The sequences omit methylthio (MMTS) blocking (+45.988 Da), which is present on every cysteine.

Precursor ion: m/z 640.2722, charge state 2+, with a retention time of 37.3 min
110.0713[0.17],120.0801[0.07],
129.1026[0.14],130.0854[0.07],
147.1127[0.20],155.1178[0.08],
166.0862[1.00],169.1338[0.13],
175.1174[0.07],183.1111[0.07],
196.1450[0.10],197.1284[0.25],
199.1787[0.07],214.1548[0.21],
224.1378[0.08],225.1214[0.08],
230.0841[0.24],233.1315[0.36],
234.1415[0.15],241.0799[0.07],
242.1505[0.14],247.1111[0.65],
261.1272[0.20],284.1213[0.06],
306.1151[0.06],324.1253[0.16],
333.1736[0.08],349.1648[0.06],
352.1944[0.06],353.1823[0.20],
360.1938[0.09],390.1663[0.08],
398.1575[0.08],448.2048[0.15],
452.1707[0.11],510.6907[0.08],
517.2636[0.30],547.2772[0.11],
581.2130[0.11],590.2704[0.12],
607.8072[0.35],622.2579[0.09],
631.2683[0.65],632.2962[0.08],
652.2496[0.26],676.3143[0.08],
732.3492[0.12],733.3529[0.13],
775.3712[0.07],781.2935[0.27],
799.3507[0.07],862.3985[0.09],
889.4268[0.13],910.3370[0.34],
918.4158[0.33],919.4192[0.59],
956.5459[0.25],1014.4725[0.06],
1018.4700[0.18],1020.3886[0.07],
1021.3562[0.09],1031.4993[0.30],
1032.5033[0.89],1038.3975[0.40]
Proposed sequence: QLQEEAEQCR
Assignment confidence: 0.99
Mass error: -2.7 ppm; Intensity explained: 26%; Bond coverage: 7 of 9; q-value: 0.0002; From protein: FYVE and coiled-coil domain-containing protein 1 (Fyco1, D3Z9D2); Location: 689-698; Neutral mass: 1278.530 Da
Labelled peaks:
110.0713[0.17] [?],120.0801[0.07] [?],
129.1026[0.14] [?],130.0854[0.07] [?],
147.1127[0.20] [?],155.1178[0.08] [?],
166.0862[1.00] [?],169.1338[0.13] [?],
175.1174[0.07] [y1],183.1111[0.07] [?],
196.1450[0.10] [?],197.1284[0.25] [?],
199.1787[0.07] [?],214.1548[0.21] [a2],
224.1378[0.08] [b2-H2O],225.1214[0.08] [b2-NH3],
230.0841[0.24] [?],233.1315[0.36] [?],
234.1415[0.15] [?],241.0799[0.07] [?],
242.1505[0.14] [b2],247.1111[0.65] [?],
261.1272[0.20] [?],284.1213[0.06] [?],
306.1151[0.06] [?],324.1253[0.16] [?],
333.1736[0.08] [?],349.1648[0.06] [?],
352.1944[0.06] [b3-H2O],353.1823[0.20] [b3-NH3],
360.1938[0.09] [?],390.1663[0.08] [?],
398.1575[0.08] [?],448.2048[0.15] [?],
452.1707[0.11] [y3],510.6907[0.08] [y8-H2O++],
517.2636[0.30] [?],547.2772[0.11] [?],
581.2130[0.11] [y4],590.2704[0.12] [?],
607.8072[0.35] [?],622.2579[0.09] [?],
631.2683[0.65] [parent-H2O++],632.2962[0.08] [?],
652.2496[0.26] [y5],676.3143[0.08] [?],
732.3492[0.12] [?],733.3529[0.13] [?],
775.3712[0.07] [?],781.2935[0.27] [y6],
799.3507[0.07] [?],862.3985[0.09] [?],
889.4268[0.13] [?],910.3370[0.34] [y7],
918.4158[0.33] [?],919.4192[0.59] [?],
956.5459[0.25] [?],1014.4725[0.06] [?],
1018.4700[0.18] [?],1020.3886[0.07] [y8-H2O],
1021.3562[0.09] [y8-NH3],1031.4993[0.30] [?],
1032.5033[0.89] [?],1038.3975[0.40] [y8]

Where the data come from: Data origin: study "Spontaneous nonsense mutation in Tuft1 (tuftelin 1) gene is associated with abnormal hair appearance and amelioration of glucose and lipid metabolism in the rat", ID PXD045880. Organism(s): Rattus norvegicus. The sample: strain: BXH6 recombinant inbred; material: liver; genotype: wild type. The proteins were cleaved with trypsin. Recorded with HCD fragmentation (instrument: Orbitrap Exploris 480).